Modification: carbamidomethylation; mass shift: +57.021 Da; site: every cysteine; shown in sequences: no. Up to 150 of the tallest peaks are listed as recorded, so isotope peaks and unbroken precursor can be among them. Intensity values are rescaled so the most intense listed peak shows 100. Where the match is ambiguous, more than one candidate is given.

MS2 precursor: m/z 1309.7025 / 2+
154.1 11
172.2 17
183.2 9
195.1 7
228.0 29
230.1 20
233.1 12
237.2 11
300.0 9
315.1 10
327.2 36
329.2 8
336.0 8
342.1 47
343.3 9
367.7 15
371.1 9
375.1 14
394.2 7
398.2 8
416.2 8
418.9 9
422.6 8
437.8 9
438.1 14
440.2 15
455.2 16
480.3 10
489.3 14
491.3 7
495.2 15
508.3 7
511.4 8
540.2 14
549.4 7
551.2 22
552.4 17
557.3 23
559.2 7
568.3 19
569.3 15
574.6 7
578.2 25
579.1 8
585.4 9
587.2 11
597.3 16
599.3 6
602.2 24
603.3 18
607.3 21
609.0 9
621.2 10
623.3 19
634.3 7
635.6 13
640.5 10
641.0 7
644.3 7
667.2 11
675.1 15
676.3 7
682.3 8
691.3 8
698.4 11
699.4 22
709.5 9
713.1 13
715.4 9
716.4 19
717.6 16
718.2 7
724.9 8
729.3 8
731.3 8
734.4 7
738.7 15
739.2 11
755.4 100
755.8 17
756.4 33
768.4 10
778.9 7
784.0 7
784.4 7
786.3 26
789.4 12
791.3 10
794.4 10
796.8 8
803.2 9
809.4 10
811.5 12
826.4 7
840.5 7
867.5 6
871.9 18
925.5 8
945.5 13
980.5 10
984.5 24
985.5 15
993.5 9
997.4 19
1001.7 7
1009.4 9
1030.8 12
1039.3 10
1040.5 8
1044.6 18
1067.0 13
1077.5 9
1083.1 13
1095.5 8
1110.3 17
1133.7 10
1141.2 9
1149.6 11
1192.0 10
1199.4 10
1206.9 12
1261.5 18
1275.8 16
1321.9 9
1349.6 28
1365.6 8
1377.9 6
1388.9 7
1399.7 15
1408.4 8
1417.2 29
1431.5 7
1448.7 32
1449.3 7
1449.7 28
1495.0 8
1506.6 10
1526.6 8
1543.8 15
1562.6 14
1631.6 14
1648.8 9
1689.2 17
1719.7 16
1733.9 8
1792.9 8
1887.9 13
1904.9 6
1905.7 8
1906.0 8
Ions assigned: y6 755.4; y12 1448.7; b5 602.2; y8 984.5; y15 1719.7; y8 iso1 985.5; y13-H2O 1543.8; b7-NH3 811.5; a2 233.1; b6-NH3 698.4; y14 1648.8; b5-NH3 585.4; b6 715.4; y3 416.2; y3-H2O 398.2; y9-H2O 1095.5; y12^2 724.9; y12-NH3 1431.5
Peptide: FIINNIIAASLTSFETQPQNQLR [90%]
Chemical formula: C117H188N32O36
Bonds covered: 8 of 22
Observed mass: 2617.390 Da

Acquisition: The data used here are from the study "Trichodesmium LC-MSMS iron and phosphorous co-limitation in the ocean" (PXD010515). Sample: Trichodesmium erythraeum IMS101. Conditions of this sample: strain: IMS101. The digesting enzyme was trypsin. Instrument of acquisition: Orbitrap Fusion. Fragment m/z values are accurate only to about 0.5.